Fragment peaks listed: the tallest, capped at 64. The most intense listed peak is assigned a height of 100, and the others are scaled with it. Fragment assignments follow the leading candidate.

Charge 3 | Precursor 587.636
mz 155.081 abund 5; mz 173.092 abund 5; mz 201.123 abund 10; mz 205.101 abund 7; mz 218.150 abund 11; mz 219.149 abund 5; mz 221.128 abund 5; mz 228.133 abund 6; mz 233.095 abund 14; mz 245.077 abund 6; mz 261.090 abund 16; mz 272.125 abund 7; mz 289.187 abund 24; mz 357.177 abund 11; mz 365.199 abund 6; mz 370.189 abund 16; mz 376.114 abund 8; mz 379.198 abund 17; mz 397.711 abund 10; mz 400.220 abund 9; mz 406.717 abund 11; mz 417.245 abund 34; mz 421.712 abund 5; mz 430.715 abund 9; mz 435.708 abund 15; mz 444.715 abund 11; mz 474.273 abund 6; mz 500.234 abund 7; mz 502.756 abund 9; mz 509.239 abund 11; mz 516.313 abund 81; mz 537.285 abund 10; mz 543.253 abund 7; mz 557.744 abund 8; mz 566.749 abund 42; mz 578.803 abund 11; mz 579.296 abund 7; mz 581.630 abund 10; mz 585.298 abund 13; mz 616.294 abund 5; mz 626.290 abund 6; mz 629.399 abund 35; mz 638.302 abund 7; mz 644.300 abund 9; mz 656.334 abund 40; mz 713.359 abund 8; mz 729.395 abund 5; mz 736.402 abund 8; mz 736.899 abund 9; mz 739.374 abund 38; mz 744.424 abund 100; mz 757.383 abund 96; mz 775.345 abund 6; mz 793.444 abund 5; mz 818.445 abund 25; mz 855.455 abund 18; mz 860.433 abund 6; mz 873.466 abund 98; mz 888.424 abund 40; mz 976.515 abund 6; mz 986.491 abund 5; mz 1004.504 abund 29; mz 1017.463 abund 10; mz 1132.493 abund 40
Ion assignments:
| m/z | ion |
|---|---|
| 155.081 | int. AT-H2O |
| 173.092 | int. AT |
| 201.123 | y2-NH3 |
| 205.101 | int. TM-CO |
| 218.150 | y2 |
| 228.133 | int. VQ |
| 233.095 | int. TM |
| 245.077 | int. ED |
| 261.090 | int. ME |
| 289.187 | y3 |
| 370.189 | b7-H2O^2 |
| 376.114 | int. MED |
| 379.198 | b7^2 |
| 400.220 | y4-NH3 |
| 417.245 | y4 |
| 435.708 | b8-H2O^2 |
| 444.715 | b8^2 |
| 500.234 | b9-H2O^2 |
| 502.756 | y9^2 |
| 509.239 | b9^2 |
| 516.313 | y5 |
| 557.744 | b10-H2O^2 |
| 566.749 | b10^2 |
| 581.630 | prec-H2O^3 |
| 585.298 | b5 |
| 629.399 | y6 |
| 656.334 | b6 |
| 739.374 | b7-H2O |
| 744.424 | y7 |
| 757.383 | b7 |
| 855.455 | y8-H2O |
| 860.433 | a8 |
| 873.466 | y8 |
| 888.424 | b8 |
| 986.491 | y9-H2O |
| 1004.504 | y9 |
| 1017.463 | b9 |
| 1132.493 | b10 |
Best hit: LGREEATMEDIVQAAK (near certain, 99%)
PTMs: none; Monoisotopic mass: 1759.8774 Da; Matched intensity: 82%; Source protein: Bile salt export pump (Abcb11, Q9QY30); Taxon: Mus musculus

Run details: Sampled organism(s): Mus musculus. Recorded for this sample: strain: C57BL/6N; extract: nuclear lysate immunoprecipitation. The proteins underwent trypsin digestion. The instrument was Orbitrap Exploris 480, and the fragmentation method was HCD.